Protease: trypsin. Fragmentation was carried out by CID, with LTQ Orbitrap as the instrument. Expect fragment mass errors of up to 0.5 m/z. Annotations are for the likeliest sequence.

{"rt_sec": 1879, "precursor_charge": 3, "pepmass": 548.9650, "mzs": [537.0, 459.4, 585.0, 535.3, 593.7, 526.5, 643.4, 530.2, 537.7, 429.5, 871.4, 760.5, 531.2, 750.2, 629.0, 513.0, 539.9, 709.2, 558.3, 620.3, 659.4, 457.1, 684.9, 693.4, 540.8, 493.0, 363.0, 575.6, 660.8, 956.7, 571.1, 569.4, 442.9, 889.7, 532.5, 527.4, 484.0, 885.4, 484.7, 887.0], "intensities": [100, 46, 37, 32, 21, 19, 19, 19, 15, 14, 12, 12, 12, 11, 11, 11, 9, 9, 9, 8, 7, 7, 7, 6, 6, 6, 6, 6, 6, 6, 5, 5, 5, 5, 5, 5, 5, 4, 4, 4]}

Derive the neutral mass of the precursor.
In daltons, 1643.873, from (m/z − 1.00728) × 3.

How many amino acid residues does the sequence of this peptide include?
Residues: 14.

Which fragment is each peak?
459.4: y_4; 558.3: y_5; 659.4: y_6; 760.5: y_7; 530.2: b_4; 643.4: b_5; 885.4: b_7; 593.7: b_10(2+); 693.4: b_12(2+); 484.7: b_8-H2O(2+); 535.3: b_9-H2O(2+); 585.0: b_10-H2O(2+); 620.3: b_11-H2O(2+); 750.2: b_13(2+) or y_13-NH3(2+)

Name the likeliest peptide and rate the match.
1. ERDEILETTVAQLK	confident, 99%